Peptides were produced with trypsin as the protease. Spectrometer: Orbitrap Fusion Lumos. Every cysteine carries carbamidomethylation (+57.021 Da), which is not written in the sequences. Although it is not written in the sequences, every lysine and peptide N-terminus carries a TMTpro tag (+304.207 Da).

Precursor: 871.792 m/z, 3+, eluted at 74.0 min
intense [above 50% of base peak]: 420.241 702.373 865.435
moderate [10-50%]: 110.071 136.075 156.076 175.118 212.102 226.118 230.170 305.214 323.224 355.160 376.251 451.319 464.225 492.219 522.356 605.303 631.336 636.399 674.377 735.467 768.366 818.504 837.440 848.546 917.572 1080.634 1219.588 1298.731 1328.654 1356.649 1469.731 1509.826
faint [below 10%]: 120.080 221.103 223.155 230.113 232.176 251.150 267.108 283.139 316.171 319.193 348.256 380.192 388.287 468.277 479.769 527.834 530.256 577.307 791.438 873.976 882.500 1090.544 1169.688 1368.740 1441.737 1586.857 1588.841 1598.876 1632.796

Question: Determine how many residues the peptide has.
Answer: It contains 17 residues.

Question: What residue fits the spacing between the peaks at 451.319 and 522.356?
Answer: The spacing of 71.037 matches alanine (A), whose residue mass is 71.037.

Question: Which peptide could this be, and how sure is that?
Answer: DPNAYPQEHLYVM[Oxidation]VNAK
Probability: 0.99
Alternative assignments: none close

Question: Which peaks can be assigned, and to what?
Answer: imm H at 110.071; imm Y at 136.075; int PN at 212.102; int HL-CO at 223.155; int PQ at 226.118; int HL at 251.150; int EH at 267.108; int PNA at 283.139; cleaved tag at 305.214; int PQE at 355.160; int EHL at 380.192; b1 at 420.241; y1 at 451.319; int PQEH at 492.219; y2 at 522.356; int PQEHL at 605.303; b3 at 631.336; y3 at 636.399; a4 at 674.377; b4 at 702.373; y4 at 735.467; int PQEHLY at 768.366; y5-CH4SO at 818.504; a5 at 837.440; b5 at 865.435; y5 at 882.500; y6-CH4SO at 917.572; y7-CH4SO at 1080.634; b7 at 1090.544; b8 at 1219.588; a9 at 1328.654; b9 at 1356.649; a10 at 1441.737; b10 at 1469.731; b11 at 1632.796

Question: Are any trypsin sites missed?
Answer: No missed sites.